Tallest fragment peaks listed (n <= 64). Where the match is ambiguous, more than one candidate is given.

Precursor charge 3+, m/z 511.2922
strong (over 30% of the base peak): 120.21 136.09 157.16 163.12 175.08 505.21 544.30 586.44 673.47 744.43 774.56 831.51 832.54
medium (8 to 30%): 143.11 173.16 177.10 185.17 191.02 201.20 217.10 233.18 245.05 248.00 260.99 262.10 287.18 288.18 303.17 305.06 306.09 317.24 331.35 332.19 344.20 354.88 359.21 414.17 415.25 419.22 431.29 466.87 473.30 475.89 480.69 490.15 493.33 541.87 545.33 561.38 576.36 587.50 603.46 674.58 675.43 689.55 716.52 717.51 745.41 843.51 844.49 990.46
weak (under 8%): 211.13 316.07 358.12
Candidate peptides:
  ALFLPFVAELQQR | confident, 99%
Elemental formula: C73H114N18O18
Calculated mass: 1530.8558 Da
Share of listed intensity explained: 36%
Bond coverage: 8 of 12
Order not fixed by the main ion series: A1-L2, L4-F6, E9-L10
Explained peaks:
ion	m/z
imm F	120.21
a2 or y1-H2O	157.16
y1	175.08
b2	185.17
y2	303.17
b3	332.19
y3	431.29
y4 or y9^2	544.30
y5	673.47
b6	689.55
y6	744.43
y6 M+1	745.41
y7	843.51
y7 M+1	844.49

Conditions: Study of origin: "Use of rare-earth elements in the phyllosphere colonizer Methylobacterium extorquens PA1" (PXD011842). This sample is of Methylorubrum extorquens PA1 origin. Recorded for this sample: strain: PA1; material: bacterial cells. Enzyme: trypsin. Instrument = Orbitrap Fusion; fragmentation = HCD. The fragment scans are low resolution (about ±0.5 m/z).